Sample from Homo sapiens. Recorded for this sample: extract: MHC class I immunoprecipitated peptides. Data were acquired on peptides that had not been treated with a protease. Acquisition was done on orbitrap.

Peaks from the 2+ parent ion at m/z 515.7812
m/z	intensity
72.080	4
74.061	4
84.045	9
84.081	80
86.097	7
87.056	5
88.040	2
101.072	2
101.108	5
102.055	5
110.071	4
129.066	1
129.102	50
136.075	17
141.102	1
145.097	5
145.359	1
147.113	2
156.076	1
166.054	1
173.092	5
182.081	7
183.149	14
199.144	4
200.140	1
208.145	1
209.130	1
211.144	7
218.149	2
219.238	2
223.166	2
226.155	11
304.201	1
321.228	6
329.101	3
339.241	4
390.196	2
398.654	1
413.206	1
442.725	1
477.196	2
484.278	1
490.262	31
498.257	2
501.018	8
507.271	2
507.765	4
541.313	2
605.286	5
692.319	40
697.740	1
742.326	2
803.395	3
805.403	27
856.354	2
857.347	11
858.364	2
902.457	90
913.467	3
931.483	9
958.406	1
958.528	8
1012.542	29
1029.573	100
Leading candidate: KPISDSREV - near certain, 99%
Mods: none; Mass error: +2.3 ppm; Matched intensity: 50%; Cleavages seen: 6 of 8; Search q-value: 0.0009; From protein: Metal-response element-binding transcription factor 2 (MTF2, Q9Y483); Residues: 381-389; Protein's organism: Homo sapiens; Observed mass: 1029.548 Da
Peak labels:
ion	m/z
y8	902.457
immonium K-NH3	84.081
y6	692.319
y4	490.262
y7	805.403
b2	226.155
immonium E-H2O	84.045
immonium L/I	86.097
b3-H2O	321.228
a1	101.108
immonium E	102.055
y5	605.286
b3	339.241
immonium V	72.080
b8	913.467
precursor-NH3++	507.271
immonium D	88.040
b2-NH3	209.130
int(PISD)	413.206
b2-H2O	208.145
y8-H2O++	442.725